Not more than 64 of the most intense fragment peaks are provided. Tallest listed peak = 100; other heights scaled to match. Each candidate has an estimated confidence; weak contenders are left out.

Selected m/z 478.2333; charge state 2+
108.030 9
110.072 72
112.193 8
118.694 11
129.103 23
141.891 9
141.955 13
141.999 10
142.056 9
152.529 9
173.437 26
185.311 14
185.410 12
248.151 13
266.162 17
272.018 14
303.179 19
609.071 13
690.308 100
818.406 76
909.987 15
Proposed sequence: HKEEEQR
Confidence in the match: 0.80
Close rivals: none
Annotation:
y2: 303.179
y5: 690.308
y6: 818.406
b2: 266.162
b2-H2O: 248.151
immonium H: 110.072

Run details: The sample analysed here came from Homo sapiens. Recorded for this sample: strain: Huh7.5; material: hepatoma cells; treatment: transfected with eYFP-ATZ; extract: GFP-Trap pull-down of eYFP-ATZ. For digestion, trypsin was used. Precursor fragmentation: HCD.